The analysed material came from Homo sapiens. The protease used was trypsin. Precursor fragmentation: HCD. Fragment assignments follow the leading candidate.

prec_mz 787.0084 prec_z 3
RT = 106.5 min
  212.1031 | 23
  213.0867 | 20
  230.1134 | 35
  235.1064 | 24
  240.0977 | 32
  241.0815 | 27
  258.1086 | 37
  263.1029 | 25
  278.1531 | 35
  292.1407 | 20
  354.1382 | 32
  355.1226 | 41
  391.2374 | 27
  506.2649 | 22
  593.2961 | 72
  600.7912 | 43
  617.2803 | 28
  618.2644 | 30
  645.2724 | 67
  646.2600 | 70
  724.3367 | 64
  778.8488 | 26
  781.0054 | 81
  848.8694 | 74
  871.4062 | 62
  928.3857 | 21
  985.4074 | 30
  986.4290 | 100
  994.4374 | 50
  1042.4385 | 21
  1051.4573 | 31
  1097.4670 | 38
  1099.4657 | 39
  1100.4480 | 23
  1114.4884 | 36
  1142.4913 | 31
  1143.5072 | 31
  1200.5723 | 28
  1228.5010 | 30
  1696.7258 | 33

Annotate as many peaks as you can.
y8 986.4290, prec-H2O^3+ 781.0054, y17^2+ 848.8694, y5 593.2961, b6-NH3 646.2600, b6-H2O 645.2724, y6 724.3367, y7 871.4062, y20^2+ 994.4374, b3-NH3 355.1226, y9-NH3 1097.4670, b2 258.1086, y9 1114.4884, a2 230.1134, y2 278.1531, y17 1696.7258, b3-H2O 354.1382, b2-H2O 240.0977, y21^2+ 1051.4573, b14-NH3 1228.5010, b11-NH3 985.4074, b2-NH3 241.0815, y3 391.2374, internal DF 263.1029, internal DF-CO 235.1064, internal NP 212.1031, y4 506.2649, b10-NH3 928.3857, b12-NH3 1042.4385, internal PGH 292.1407

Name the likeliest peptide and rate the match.
QENPGHPGGAGGGEQDFMSDLMK
How sure: 99%

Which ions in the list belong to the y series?
y2, y3, y4, y5, y6, y7, y8, y9, y17, y20 and y21.

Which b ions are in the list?
b2.